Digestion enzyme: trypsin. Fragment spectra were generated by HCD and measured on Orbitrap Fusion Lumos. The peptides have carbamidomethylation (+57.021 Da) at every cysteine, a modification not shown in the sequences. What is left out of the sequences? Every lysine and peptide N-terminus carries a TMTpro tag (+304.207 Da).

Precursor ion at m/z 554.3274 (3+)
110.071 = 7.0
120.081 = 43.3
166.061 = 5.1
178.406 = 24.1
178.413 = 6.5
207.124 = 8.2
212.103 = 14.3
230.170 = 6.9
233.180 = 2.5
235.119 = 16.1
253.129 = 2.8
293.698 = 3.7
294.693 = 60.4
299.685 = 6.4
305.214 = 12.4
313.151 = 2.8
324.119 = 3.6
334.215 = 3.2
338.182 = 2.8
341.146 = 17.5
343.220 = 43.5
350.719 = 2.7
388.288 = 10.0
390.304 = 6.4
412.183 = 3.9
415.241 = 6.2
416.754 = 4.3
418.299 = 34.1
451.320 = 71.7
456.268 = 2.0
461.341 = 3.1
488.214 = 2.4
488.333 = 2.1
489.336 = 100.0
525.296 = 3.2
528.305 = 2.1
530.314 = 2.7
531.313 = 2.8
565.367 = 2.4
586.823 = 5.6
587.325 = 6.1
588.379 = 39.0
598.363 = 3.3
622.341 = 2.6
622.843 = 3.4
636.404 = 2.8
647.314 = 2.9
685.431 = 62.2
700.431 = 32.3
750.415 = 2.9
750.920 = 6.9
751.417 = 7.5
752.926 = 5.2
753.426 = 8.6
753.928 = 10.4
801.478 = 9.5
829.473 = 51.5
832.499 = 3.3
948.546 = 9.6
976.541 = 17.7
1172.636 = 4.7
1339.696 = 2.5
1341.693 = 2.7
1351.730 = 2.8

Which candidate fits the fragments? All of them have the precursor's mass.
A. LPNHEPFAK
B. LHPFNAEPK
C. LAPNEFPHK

Answer: C

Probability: 99%
Peak assignments:
immonium H	110.071
immonium F	120.081
internal PH-CO	207.124
internal PN	212.103
internal PH	235.119
y2^2+	294.693
intact tag	305.214
internal PNE	341.146
y3^2+	343.220
a1	390.304
internal APNE	412.183
y4^2+	416.754
b1	418.299
y1	451.320
a2	461.341
internal PNEF	488.214
b2	489.336
y7^2+	586.823
y7^2+ isotope	587.325
y2	588.379
y8^2+	622.341
y8^2+ isotope	622.843
y3	685.431
b4	700.431
a5	801.478
b5	829.473
y4	832.499
a6	948.546
b6	976.541
y7	1172.636